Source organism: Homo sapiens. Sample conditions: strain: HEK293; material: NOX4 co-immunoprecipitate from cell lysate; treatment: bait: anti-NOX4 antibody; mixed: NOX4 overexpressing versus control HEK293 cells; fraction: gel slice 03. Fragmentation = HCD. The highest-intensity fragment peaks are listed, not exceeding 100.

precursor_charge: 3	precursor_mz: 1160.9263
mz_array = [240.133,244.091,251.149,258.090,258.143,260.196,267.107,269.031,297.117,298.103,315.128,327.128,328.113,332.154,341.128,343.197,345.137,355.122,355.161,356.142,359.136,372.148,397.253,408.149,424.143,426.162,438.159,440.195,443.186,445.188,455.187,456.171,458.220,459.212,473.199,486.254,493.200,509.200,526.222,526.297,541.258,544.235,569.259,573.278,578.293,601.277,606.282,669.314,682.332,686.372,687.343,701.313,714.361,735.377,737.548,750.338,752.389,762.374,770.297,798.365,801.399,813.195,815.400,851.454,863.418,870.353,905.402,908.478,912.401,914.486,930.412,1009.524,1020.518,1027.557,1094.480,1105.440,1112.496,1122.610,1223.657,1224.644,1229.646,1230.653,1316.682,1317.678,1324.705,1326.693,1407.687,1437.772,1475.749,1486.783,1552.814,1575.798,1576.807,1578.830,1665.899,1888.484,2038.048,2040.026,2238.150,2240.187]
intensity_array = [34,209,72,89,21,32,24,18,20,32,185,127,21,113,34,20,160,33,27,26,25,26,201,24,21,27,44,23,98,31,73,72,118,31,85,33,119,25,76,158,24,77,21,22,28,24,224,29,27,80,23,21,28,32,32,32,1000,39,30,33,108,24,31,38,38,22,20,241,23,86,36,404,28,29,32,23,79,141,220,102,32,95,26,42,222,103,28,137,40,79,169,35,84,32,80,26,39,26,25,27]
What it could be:
1. AQDQTQDTQLITVDEKLDITTLTGVPEEHIK with an M+1 precursor (very likely)
Modified residues: none
Chemical formula: C149H247N39O56
Monoisotopic mass: 3478.7679 Da
Bond coverage: 16 of 30
Protein's organism: Homo sapiens
Neutral mass: 3479.757 Da (M+1 peak)
Annotation:
260.196	y2
397.253	y3
526.297	y4
752.389	y6
851.454	y7
908.478	y8
1009.524	y9
1122.610	y10
1223.657	y11
1324.705	y12
1552.814	y14
1665.899	y15
2038.048	y18
315.128	b3
443.186	b4
544.235	b5
297.117	b3-18
298.103	b3-17
426.162	b4-17
526.222	b5-18
770.297	b7-17
870.353	b8-18
240.133	int EK-18
244.091	int QD
251.149	int HI
258.143	int EK
267.107	int EH
327.128	int DQT-18
343.197	int TQL
345.137	int DQT
356.142	int PEE
372.148	int QDQ
445.188	int TVDE
458.220	int DTQL
473.199	int QDQT
486.254	int DEKL
493.200	int PEEH
606.282	int PEEHI